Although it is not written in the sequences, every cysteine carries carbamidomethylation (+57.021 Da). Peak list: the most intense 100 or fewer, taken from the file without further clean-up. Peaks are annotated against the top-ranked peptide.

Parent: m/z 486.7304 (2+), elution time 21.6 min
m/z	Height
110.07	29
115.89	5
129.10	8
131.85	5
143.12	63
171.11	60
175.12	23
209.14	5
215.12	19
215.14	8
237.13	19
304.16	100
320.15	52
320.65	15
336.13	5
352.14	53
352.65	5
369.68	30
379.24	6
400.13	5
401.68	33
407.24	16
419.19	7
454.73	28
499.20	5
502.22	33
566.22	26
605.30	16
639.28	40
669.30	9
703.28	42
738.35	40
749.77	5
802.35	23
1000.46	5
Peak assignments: 110.07 imm H | 143.12 a2 | 171.11 b2 | 175.12 y1 | 209.14 internal VH-28 | 237.13 internal VH | 304.16 y2 | 320.15 y5-64^2 | 320.65 y5-64^2 M+1 | 352.14 y5^2 | 352.65 y5^2 M+1 | 369.68 y6-64^2 | 379.24 a4 | 400.13 internal HM(+15.99)D | 401.68 y6^2 | 407.24 b4 | 419.19 y3 | 454.73 prec-64^2 | 499.20 internal VHM(+15.99)D | 502.22 y4-64 | 566.22 y4 | 605.30 b6-64 | 639.28 y5-64 | 669.30 b6 | 703.28 y5 | 738.35 y6-64 | 802.35 y6
Likeliest peptide: AVVHM(+15.99)DER
Match confidence: high, 99%
Monoisotopic mass: 971.4495 Da; Precursor mass error: -3.3 ppm; Bond coverage: 6 of 7; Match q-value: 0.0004; Protein: ATP-dependent DNA/RNA helicase DHX36 (Dhx36, Q8VHK9); Protein's organism: Mus musculus; Measured neutral mass: 971.446 Da; Residues whose order the peaks leave open: A1-V2

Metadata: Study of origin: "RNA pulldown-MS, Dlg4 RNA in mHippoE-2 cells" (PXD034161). The sample derives from Mus musculus. The study seeks RNA-binding proteins that prefer m6A-modified RNA, using a biotinylated RNA bait from a known m6A site in the Dlg4 (PSD-95) mRNA 3'-UTR. Lysates of a mouse hippocampal cell line were pulled down with m6A-RNA, unmodified A-RNA or no RNA, and the eluates were compared by proteomics. Sample conditions: strain: mHippoE-2; material: hippocampal cell line lysate; extract: RNA pulldown, streptavidin-agarose, biotin elution. Enzymatic digestion was performed using trypsin. Mass spectrometer used: Q Exactive HF.